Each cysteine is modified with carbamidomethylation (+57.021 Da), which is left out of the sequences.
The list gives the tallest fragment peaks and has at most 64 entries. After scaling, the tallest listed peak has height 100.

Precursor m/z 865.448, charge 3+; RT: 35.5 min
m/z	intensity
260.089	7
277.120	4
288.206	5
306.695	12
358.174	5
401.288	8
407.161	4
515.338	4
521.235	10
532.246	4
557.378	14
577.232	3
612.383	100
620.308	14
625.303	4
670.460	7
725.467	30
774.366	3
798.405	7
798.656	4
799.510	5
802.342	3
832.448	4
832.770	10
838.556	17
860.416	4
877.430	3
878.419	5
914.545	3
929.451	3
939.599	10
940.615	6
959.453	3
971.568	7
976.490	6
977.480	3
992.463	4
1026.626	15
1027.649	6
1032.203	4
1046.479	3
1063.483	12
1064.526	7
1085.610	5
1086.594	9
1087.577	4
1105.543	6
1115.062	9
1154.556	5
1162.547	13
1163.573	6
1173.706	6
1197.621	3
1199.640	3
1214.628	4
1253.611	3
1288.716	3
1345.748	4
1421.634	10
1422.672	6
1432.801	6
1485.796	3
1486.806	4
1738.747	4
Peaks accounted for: 288.206 y2 +LR, 515.338 y5 +GAV, 612.383 y6 +P, 306.695 y6^2+, 725.467 y7 +I, 838.556 y8 +L, 939.599 y9 +T, 1026.626 y10 +S, 1173.706 y11 +F, 1288.716 y12 +D, 1345.748 y13 +G, 1432.801 y14 +S, 358.174 b4, 521.235 b5 +Y, 620.308 b6 +V, 1063.483 b12, 1162.547 b13 +V, 1421.634 b16 +SGD, 1738.747 b19-H2O, 260.089 internal-SGD
Peptide matches:
#1 TGAQYVGNSGGAVSGDFSTLIPGAVLR [99%]
Formula: C113H180N32O38 | Calculated monoisotopic mass: 2593.3136 Da | Explained intensity: 57% | Bonds covered: 15 of 26 | Organism: Myxococcus xanthus | Precursor neutral mass: 2593.322 Da

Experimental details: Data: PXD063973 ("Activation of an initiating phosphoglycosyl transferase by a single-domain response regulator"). The origin of the sample is Myxococcus xanthus DK 1622. Sample details: strain: DK1622 background; material: cells. The protease used was trypsin. Data were collected with HCD fragmentation on Orbitrap Exploris 480.